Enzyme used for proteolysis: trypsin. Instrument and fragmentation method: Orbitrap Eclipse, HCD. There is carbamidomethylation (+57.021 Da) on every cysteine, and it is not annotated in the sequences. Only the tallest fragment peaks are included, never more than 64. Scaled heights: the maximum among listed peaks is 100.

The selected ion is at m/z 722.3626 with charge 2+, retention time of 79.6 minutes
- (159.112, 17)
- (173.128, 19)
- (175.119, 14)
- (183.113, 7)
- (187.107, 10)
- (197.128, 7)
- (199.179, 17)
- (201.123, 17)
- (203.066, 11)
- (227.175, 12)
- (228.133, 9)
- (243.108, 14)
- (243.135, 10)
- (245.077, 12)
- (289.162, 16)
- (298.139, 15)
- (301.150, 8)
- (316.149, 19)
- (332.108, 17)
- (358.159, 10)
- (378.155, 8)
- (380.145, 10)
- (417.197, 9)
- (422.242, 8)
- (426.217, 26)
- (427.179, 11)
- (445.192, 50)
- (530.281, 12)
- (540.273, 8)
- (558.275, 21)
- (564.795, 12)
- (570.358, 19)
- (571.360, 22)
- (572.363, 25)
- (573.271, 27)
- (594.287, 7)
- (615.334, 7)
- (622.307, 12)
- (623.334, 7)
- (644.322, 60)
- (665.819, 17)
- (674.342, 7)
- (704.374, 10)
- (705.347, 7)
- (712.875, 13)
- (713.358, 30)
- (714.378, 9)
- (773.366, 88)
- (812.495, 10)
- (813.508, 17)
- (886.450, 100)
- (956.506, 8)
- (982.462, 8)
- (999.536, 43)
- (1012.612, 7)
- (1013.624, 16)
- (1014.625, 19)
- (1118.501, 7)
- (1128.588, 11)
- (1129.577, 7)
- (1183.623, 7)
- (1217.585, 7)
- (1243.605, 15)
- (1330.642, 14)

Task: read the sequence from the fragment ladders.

The precursor ion (m/z 722.3626, charge 2+) has a neutral mass of 1442.711 Da.

For the y series, read from the C-terminus and start from water plus a proton (19.018):
y1 175.119: +156.101 = R
y2 289.162: +114.043 = N
y3 426.217: +137.055 = H
y5 644.322: +218.105 = a gap, perhaps A + F
y6 773.366: +129.044 = E
y7 886.450: +113.084 = L/I
y8 999.536: +113.086 = L/I
y9 1128.588: +129.052 = E
y10 1243.605: +115.017 = D
y11 1330.642: +87.037 = S
Subtracting the last y ion from MH+: 113.08 = L/I

b ions: N-terminus first, starting mass one proton (1.007):
b2 201.123: +200.116 = a gap, perhaps L/I + S, or T + V
b3 316.149: +115.026 = D
b4 445.192: +129.043 = E
b5 558.275: +113.083 = L/I

These singly charged ions give only part of the sequence: LSDELLE(218.105 Da)HNR. Mass does not tell L from I, so L stands for either.

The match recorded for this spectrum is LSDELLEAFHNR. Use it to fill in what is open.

- AF: calculated 218.106, observed 218.105
The whole peptide comes to 1442.715 Da, against 1442.711 measured.

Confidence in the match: near certain
Ion assignments:
173.128	a2
175.119	y1
183.113	b2-18
199.179	int. LL-28
201.123	b2
203.066	int. SD
227.175	int. LL
243.135	int. EL
245.077	int. DE
289.162	y2
298.139	b3-18
316.149	b3
332.108	int. SDE
358.159	int. DEL
417.197	a4
426.217	y3
427.179	b4-18
445.192	b4
530.281	a5
558.275	b5
564.795	y9^2+
622.307	y10^2+
644.322	y5
665.819	y11^2+
713.358	precursor-18^2+
773.366	y6
886.450	y7
999.536	y8
1128.588	y9
1243.605	y10
1330.642	y11